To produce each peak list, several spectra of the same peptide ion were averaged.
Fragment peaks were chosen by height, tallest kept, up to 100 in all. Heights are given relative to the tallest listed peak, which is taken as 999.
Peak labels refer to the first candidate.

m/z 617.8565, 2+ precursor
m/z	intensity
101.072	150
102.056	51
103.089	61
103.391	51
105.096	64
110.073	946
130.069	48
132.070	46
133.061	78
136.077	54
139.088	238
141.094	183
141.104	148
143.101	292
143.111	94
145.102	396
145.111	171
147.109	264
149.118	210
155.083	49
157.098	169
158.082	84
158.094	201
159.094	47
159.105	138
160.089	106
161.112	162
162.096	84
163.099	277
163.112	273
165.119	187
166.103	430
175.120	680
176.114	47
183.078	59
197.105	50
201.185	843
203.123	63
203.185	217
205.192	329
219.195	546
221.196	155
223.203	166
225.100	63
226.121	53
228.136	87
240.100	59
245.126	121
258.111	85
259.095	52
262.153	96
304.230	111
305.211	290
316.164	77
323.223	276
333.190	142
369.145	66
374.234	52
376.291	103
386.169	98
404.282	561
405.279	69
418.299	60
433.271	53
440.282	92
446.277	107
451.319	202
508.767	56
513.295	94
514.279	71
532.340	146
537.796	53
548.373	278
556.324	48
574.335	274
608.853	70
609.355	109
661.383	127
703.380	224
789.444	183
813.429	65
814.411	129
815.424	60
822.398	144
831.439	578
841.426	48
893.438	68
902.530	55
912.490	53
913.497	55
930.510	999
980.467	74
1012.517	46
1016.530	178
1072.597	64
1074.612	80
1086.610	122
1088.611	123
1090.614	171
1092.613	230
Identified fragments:
y1: 175.120
y7: 831.439
b1: 404.282
intact tag: 305.211
y5: 574.335
y6: 703.380
y1-NH3: 158.094
b4: 789.444
imm. Q: 101.072
b2: 532.340
y3: 333.190
y7-NH3: 814.411
b3: 661.383
y2-NH3: 245.126
p-NH3++: 609.355
y4: 446.277
a1: 376.291
internal QEQ: 386.169
y2: 262.153
y3-NH3: 316.164
p-H2O++: 608.853
b1 isotope: 405.279
y7-H2O: 813.429
y7-NH3 isotope: 815.424
b5: 902.530
imm. E: 102.056
y5-H2O: 556.324
Candidate peptides:
1) (+304.21)-VQEQLASR [99%]
PTMs: an iTRAQ 8-plex tag on the N-terminus
Molecular formula: C45[13C]7H91N16[15N]O17
Calculated mass: 1233.6984 Da
Matched intensity: 28%
Cleavages seen: 7 of 7

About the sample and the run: Organism of origin: Escherichia coli. For these spectra the fragmentation method was HCD.